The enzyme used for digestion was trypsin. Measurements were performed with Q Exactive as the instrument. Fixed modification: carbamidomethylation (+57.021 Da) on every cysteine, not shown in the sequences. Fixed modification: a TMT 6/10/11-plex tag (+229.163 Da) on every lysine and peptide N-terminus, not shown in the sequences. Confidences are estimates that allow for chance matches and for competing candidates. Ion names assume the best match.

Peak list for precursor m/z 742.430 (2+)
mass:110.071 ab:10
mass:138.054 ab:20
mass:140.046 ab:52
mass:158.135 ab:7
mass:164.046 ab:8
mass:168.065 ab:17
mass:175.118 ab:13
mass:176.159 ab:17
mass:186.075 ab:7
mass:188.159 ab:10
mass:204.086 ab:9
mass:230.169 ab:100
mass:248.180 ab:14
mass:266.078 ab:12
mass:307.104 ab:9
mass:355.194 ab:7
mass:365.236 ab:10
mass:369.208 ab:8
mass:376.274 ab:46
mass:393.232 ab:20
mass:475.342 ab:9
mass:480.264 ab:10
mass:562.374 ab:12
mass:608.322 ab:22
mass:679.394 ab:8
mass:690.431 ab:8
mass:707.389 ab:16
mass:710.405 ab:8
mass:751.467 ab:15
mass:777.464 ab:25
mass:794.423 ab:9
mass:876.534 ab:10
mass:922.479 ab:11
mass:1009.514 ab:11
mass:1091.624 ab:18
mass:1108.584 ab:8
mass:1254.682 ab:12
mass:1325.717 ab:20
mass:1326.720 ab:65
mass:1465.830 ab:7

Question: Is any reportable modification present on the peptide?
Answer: No, nothing to report.

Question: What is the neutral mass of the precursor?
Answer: Mass (neutral) 1482.845 Da, computed as (m/z − 1.00728) × 2.

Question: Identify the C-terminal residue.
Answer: Lysine, i.e. K.

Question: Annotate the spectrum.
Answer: 376.274 y1 +K; 475.342 y2 +V; 562.374 y3 +S; 690.431 y4 +Q; 777.464 y5 +S; 876.534 y6 +V; 1091.624 y8 +SQ; 393.232 b1 +Y; 480.264 b2 +S; 608.322 b3 +Q; 707.389 b4 +V; 794.423 b5 +S; 922.479 b6 +Q; 1009.514 b7 +S; 1108.584 b8 +V; 365.236 a1; 679.394 a4; 230.169 tag ion

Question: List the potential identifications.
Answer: YSQVSQSVK - 0.99

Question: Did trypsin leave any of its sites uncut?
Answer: Count: 0.